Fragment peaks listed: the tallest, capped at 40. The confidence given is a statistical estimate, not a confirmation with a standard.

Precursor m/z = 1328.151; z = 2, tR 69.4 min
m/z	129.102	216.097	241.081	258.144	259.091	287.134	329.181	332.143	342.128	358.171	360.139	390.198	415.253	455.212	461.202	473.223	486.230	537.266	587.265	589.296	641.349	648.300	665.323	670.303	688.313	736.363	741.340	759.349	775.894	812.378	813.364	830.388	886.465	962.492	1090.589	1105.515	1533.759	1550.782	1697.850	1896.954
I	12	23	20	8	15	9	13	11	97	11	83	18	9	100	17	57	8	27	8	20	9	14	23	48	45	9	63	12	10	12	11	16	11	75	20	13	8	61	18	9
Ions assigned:
m/z 390.198: y3
m/z 537.266: y4
m/z 665.323: y5
m/z 962.492: y8
m/z 1090.589: y9
m/z 1550.782: y13
m/z 775.894: y13++
m/z 1697.850: y14
m/z 1896.954: y16
m/z 259.091: b2
m/z 360.139: b3
m/z 473.223: b4
m/z 587.265: b5
m/z 688.313: b6
m/z 759.349: b7
m/z 830.388: b8
m/z 1105.515: b10
m/z 129.102: y1-H2O
m/z 258.144: y2-H2O
m/z 648.300: y5-NH3
m/z 1533.759: y13-NH3
m/z 241.081: b2-H2O
m/z 342.128: b3-H2O
m/z 455.212: b4-H2O
m/z 670.303: b6-H2O
m/z 741.340: b7-H2O
m/z 812.378: b8-H2O
m/z 813.364: b8-NH3
m/z 332.143: a3
m/z 216.097: internal NT
m/z 287.134: internal NTA
m/z 329.181: internal TIN
m/z 358.171: internal NTAA
m/z 461.202: internal PSFE
m/z 589.296: internal PSFEK
Candidate: (ac)-SETINTAAQFPSFEKPTVQFNEK, confident
PTMs: acetylation on the N-terminus; Calculated monoisotopic mass: 2654.2864 Da; Intensity explained: 96%; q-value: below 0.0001; Protein: Eukaryotic translation initiation factor 3 subunit D-1 (eIF3d1, Q9VCK0); Organism: Drosophila melanogaster; Residues whose order the peaks leave open: S1-E2, P11-E14, P16-V18, N21-K23

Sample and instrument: The sample analysed here came from Drosophila melanogaster. Digested with trypsin. For these measurements the instrument was Q Exactive and fragmentation was done by HCD.